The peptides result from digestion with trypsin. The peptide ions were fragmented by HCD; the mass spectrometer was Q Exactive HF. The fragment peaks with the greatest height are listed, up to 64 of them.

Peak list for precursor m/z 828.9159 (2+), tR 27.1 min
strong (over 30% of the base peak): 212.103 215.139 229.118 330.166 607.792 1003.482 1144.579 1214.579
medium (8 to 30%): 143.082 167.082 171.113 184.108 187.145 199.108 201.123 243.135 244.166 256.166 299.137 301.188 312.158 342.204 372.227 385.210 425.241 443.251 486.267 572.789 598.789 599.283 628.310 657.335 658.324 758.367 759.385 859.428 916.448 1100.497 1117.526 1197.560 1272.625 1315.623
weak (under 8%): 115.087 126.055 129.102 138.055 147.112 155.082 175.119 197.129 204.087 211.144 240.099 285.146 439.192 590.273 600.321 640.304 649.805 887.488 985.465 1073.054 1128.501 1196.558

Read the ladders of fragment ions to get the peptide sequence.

The neutral mass is 1655.817 Da for the 2+ precursor at m/z 828.9159.

The y series is read from the C-terminus and starts from water plus a proton (19.018):
y1 147.112: +128.094 = K
y2 244.166: +97.054 = P
y3 301.188: +57.022 = G
y4 372.227: +71.039 = A
y5 486.267: +114.040 = N
y7 657.335: +171.068 = a gap consistent with G + N
y9 859.428: +202.093 = a gap consistent with A + M, or T + T
y10 916.448: +57.020 = G
y11 1003.482: +87.034 = S
y12 1117.526: +114.044 = N
y13 1214.579: +97.053 = P
y14 1315.623: +101.044 = T
Subtracting the last y ion from MH+: 341.20 = a gap (residues unknown)

b ladder from the N-terminus, baseline proton = 1.007:
b2 229.118: +228.111 = a gap consistent with D + L/I, or E + V, or M + P
b3 342.204: +113.086 = L/I
b4 443.251: +101.047 = T

Together the steps give [228.111]LTPNSG[202.093][171.068]NAGPK, with each open stretch written as its mass. L is written for L/I.

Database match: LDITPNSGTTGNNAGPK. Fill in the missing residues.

228.111: LD, 228.111 by calculation
202.093: TT, 202.095 by calculation
171.068: GN, 171.064 by calculation
The whole peptide comes to 1655.811 Da, against 1655.817 measured.

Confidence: firm, 99%
Explained peaks: y(1)-H2O = 129.102; y(1) = 147.112; int(GP) = 155.082; int(TP-CO) = 171.113; int(PN-CO) = 184.108; int(IT-CO) = 187.145; int(IT-H2O) = 197.129; int(TP) = 199.108; a(2) = 201.123; int(PN) = 212.103; int(IT) = 215.139; b(2) = 229.118; y(2) = 244.166; int(PNS) = 299.137; y(3) = 301.188; int(DIT-H2O) = 312.158; int(DIT) = 330.166; b(3) = 342.204; y(4) = 372.227; b(4)-H2O = 425.241; b(4) = 443.251; y(5) = 486.267; y(13)-H2O++ = 598.789; y(13)-NH3++ = 599.283; y(13)++ = 607.792; y(7)-NH3 = 640.304; y(14)-NH3++ = 649.805; y(7) = 657.335; y(9) = 859.428; y(10) = 916.448; y(11)-H2O = 985.465; y(11) = 1003.482; y(12)-NH3 = 1100.497; y(12) = 1117.526; y(13)-H2O = 1196.558; y(13)-NH3 = 1197.560; y(13) = 1214.579; y(14) = 1315.623